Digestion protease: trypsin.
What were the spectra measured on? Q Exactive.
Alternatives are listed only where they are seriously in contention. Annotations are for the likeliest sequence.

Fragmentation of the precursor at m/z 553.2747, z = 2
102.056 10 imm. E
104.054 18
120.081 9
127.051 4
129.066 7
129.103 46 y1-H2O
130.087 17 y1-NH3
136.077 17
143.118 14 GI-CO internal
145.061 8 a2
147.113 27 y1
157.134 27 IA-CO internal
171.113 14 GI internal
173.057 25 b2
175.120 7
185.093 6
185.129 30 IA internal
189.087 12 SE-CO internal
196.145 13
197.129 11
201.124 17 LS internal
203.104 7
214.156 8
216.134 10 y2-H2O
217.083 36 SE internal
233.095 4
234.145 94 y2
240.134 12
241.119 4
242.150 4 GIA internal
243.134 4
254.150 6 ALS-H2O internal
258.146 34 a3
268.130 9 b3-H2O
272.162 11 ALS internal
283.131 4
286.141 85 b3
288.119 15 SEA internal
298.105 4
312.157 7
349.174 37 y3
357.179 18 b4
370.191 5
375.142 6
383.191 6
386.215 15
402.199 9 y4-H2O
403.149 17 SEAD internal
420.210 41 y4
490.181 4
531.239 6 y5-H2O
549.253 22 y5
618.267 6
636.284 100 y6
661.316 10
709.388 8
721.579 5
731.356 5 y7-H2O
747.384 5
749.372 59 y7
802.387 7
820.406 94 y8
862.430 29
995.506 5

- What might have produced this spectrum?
  DGIALSEADSK
Conf.: firm, 99%

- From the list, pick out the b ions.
  b2, b3 and b4.

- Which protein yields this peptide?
  Ig-like domain-containing protein (FUT82_04270, A0AAE6IS66, Treponema phagedenis), residues 1313 to 1323 (not unique: other genes encoding it, 1).